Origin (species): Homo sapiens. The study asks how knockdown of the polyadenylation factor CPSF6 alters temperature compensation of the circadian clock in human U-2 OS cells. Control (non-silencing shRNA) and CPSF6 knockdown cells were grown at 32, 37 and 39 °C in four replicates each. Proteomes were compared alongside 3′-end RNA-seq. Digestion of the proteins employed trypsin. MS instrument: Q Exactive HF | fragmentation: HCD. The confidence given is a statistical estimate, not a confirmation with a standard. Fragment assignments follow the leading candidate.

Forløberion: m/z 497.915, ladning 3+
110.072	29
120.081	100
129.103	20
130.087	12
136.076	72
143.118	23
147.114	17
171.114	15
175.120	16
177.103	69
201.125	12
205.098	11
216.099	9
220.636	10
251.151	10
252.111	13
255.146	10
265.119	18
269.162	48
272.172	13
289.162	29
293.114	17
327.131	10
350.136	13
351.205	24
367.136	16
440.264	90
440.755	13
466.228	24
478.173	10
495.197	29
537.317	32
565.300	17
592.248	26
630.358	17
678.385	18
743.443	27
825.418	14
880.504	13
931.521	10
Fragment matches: immonium F = 120.08, immonium Y = 136.08, a2 = 177.10, y3 = 351.21, y4 = 466.23, y1-H2O = 129.10, y6 = 678.39, y5 = 565.30, y1 = 147.11, y7 = 825.42, int(YEG) = 350.14, y1-NH3 = 130.09, b2 = 205.10
Suggested sequence: GFYEGIM[Oxidation]LVDGFK
P(correct): 99%
Could also be: n/a
Modified residues: oxidation on M7
Chemical formula: C70H102N14O20S
Calculated mass: 1490.7116 Da
Intensity explained: 42%
Cleavages seen: 7 of 12
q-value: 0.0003
Source protein: Leucine--tRNA ligase, cytoplasmic (LARS1, Q9P2J5)
Protein's organism: Homo sapiens
Measured neutral mass: 1490.723 Da
Looks chimeric with: NHQDPLAVAYHLIIDNR/4 at m/z 498.02, with y1 = 175.12, b2 = 252.11, y2 = 289.16, b4 = 495.20, b5 = 592.25, y5 = 630.36, y6 = 743.44, y7 = 880.50